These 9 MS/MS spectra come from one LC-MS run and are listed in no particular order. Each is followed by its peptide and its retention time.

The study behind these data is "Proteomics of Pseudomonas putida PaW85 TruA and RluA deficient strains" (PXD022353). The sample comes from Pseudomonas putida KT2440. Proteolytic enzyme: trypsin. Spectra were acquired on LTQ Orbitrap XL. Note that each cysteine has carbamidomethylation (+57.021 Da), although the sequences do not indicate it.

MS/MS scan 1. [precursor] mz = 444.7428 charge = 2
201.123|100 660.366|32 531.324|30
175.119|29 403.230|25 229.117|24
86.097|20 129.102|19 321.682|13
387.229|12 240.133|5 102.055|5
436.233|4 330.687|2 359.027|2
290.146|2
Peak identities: 175.12 is y1; 290.15 is y2; 403.23 is y3; 531.32 is y4; 660.37 is y5; 330.69 is y5^2+; 387.23 is y6^2+; 229.12 is b2; 321.68 is y5-18^2+; 201.12 is a2; 436.23 is precursor-17^2+; 86.10 is imm(L/I); 102.06 is imm(E)
ID: DLEKLDR (95%); DIEKIDR (5%)
Retention time: 50.1 min

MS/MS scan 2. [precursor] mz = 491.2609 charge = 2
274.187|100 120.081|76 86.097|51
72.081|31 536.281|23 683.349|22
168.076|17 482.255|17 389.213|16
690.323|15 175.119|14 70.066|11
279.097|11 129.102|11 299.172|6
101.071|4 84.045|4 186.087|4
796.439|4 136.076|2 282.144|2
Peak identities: 175.12 is y1; 274.19 is y2; 389.21 is y3; 536.28 is y4; 683.35 is y5; 796.44 is y6; 186.09 is b2; 299.17 is b3; 168.08 is b2-18; 282.14 is b3-17; 690.32 is b6-18; 101.07 is a1; 482.26 is precursor-18^2+; 72.08 is imm(V); 84.05 is imm(Q-17); 86.10 is imm(L/I); 120.08 is imm(F)
ID: QGLFFDVR (99%)
Retention time: 166.6 min

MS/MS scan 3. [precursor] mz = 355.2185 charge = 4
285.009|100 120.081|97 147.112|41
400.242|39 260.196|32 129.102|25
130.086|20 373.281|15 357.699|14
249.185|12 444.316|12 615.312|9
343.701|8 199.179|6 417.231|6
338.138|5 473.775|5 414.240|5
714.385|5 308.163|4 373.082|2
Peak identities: 147.11 is y1; 260.20 is y2; 373.28 is y3; 444.32 is y4; 615.31 is b5; 308.16 is b5^2+; 714.39 is b6; 357.70 is b6^2+; 414.24 is b7^2+; 129.10 is y1-18; 130.09 is y1-17; 120.08 is imm(F)
ID: SRKQDVIFALLK (99%)
Retention time: 150.6 min

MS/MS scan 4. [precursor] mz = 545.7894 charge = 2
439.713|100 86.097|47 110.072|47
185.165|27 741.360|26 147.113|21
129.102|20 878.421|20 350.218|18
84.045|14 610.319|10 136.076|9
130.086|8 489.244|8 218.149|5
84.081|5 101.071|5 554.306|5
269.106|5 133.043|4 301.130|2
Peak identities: 147.11 is y1; 218.15 is y2; 610.32 is y5; 741.36 is y6; 878.42 is y7; 439.71 is y7^2+; 489.24 is y8^2+; 350.22 is b3; 129.10 is y1-18; 130.09 is y1-17; 185.17 is a2; 269.11 is internal HM; 84.05 is imm(Q-17); 84.08 is imm(K-17); 86.10 is imm(L/I); 101.07 is imm(Q); 110.07 is imm(H); 136.08 is imm(Y)
ID: LVHMTQYAK (99%)
Retention time: 56.7 min

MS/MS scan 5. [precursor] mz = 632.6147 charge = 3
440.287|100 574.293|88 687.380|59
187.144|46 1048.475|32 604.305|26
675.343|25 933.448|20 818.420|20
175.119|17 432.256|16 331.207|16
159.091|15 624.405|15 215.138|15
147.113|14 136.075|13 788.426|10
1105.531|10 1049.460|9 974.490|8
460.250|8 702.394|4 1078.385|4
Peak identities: 175.12 is y1; 331.21 is y3; 460.25 is y4; 574.29 is y5; 687.38 is y6; 818.42 is y7; 933.45 is y8; 1048.48 is y9; 159.09 is imm(W)
ID: WDGATMSVDDMINEGVR (99%)
Retention time: 183.5 min

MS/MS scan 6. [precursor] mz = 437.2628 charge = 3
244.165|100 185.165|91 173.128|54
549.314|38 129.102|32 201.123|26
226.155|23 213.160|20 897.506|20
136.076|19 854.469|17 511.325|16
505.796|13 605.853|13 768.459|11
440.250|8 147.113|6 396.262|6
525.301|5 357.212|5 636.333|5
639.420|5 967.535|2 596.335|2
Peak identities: 147.11 is y1; 244.17 is y2; 511.33 is y5; 639.42 is y6; 768.46 is y7; 897.51 is y8; 505.80 is y9^2+; 549.31 is y10^2+; 605.85 is y11^2+; 213.16 is b2; 967.54 is b9; 129.10 is y1-18; 226.16 is y2-18; 396.26 is y4-18; 440.25 is b8-17^2+; 525.30 is b10-17^2+; 185.17 is a2; 173.13 is internal LS-28; 201.12 is internal LS
ID: VLSLEEKPAVPK (98%)
Retention time: 92.7 min

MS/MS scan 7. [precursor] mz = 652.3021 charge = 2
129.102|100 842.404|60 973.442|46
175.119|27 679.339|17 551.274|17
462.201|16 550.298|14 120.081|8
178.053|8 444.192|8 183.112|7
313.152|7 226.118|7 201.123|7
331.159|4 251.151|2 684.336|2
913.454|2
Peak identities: 175.12 is y1; 550.30 is y4; 679.34 is y5; 842.40 is y6; 973.44 is y7; 551.27 is y8^2+; 331.16 is b3; 462.20 is b4; 313.15 is b3-18; 444.19 is b4-18; 120.08 is imm(F)
ID: SDKMYEFLDR (99%)
Retention time: 129.5 min

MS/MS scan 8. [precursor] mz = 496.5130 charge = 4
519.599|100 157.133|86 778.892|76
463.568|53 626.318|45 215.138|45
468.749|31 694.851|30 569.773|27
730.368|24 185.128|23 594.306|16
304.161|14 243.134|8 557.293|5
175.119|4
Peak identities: 175.12 is y1; 304.16 is y2; 468.75 is y7^2+; 569.77 is y9^2+; 626.32 is y10^2+; 694.85 is y11^2+; 463.57 is y11^3+; 730.37 is y12^2+; 778.89 is y13^2+; 519.60 is y13^3+; 557.29 is y14^3+; 185.13 is b2; 157.13 is a2; 215.14 is internal LE-28; 243.13 is internal LE
ID: ALELPAHLSDLFSREER (99%)
Retention time: 191.1 min

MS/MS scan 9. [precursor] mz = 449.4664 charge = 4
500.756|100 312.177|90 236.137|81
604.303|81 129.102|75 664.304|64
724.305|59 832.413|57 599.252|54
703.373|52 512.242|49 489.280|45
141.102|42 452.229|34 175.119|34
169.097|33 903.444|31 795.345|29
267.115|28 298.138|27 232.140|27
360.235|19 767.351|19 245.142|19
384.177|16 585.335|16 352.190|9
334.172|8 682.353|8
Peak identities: 175.12 is y1; 232.14 is y2; 360.24 is y3; 489.28 is y4; 245.14 is y4^2+; 604.30 is y5; 703.37 is y6; 352.19 is y6^2+; 832.41 is y7; 903.44 is y8; 452.23 is y8^2+; 500.76 is y9^2+; 334.17 is y9^3+; 724.31 is b6; 795.35 is b7; 236.14 is y4-18^2+; 664.30 is y13-17^2+; 267.12 is a2; 767.35 is a7; 141.10 is internal AP-28; 169.10 is internal AP; 298.14 is internal PAE
ID: MYRTDGAPAEVDEKGR (99%)
Retention time: 50.0 min